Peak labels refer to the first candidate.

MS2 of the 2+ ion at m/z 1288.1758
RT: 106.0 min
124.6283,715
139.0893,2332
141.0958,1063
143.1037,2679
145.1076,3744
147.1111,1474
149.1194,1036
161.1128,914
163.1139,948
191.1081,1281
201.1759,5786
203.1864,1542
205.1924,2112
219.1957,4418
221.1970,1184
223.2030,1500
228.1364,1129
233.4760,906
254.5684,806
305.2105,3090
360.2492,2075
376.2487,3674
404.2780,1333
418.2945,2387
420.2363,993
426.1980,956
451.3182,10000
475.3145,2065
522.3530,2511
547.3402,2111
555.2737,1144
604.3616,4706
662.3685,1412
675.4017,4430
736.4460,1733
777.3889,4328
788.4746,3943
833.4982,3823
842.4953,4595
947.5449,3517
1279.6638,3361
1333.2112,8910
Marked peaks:
- 451.32: y1 +K[iTRAQ8plex]
- 522.35: y2 +A
- 736.45: y4 +DV
- 833.50: y5 +P
- 947.54: y6 +N
- 418.29: b1 +[iTRAQ8plex]-L
- 547.34: b2 +E
- 662.37: b3 +D
- 777.39: b4 +D
- 1279.66: precursor-NH3(2+)
- 426.20: int(VNPD)
- 305.21: intact tag
Best candidate: [iTRAQ8plex]-LEDDVNFYQTVNPDVAK[iTRAQ8plex] (very strong)
Modified residues: an iTRAQ 8-plex tag on the N-terminus and an iTRAQ 8-plex tag on K17 | Monoisotopic mass: 2574.3427 Da | Error: -2.2 ppm | Matched intensity: 35% | Observed mass: 2574.337 Da | Residues the ladder does not order: V5-V11, D14-V15

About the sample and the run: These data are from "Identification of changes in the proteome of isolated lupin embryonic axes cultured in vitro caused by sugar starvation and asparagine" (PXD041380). The study's record names Lupinus albus and Lupinus mutabilis. Recorded for this sample: material: embryonic axes; time: 96 h in vitro culture; medium: Heller medium. The peptides come from proteins digested with trypsin. Instrument: Q Exactive.